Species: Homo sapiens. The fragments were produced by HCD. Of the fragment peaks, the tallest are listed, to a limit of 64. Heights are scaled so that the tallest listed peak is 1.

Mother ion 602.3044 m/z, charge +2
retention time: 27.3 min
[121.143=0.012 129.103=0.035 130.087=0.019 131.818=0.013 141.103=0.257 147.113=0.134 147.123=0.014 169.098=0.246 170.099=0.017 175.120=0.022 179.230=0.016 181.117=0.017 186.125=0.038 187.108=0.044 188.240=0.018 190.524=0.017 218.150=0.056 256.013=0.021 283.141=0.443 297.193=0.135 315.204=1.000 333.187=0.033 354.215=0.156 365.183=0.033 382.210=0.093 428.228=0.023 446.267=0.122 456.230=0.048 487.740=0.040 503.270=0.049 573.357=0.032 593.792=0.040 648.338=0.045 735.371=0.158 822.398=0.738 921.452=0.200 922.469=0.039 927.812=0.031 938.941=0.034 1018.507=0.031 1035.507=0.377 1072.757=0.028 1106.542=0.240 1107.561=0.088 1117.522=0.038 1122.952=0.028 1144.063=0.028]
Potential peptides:
#1 PANVSSSDLTGR | almost certain
PTMs: none | Chemical formula: C48H82N16O20 | Calculated monoisotopic mass: 1202.5891 Da | Precursor error: +4.2 ppm | Explained intensity: 61% | Source protein: Casein kinase I isoform epsilon (CSNK1E, P49674) | Order taken from the database: S7-D8, T10-G11
Ion assignments: 175.120 is y1 | 333.187 is y3 | 446.267 is y4 | 648.338 is y6 | 735.371 is y7 | 822.398 is y8 | 921.452 is y9 | 1035.507 is y10 | 1106.542 is y11 | 169.098 is b2 | 283.141 is b3 | 382.210 is b4 | 365.183 is b4-NH3 | 141.103 is a2 | 354.215 is a4 | 593.792 is precursor-NH3 2+ | 187.108 is internal VS | 170.099 is b2 M+1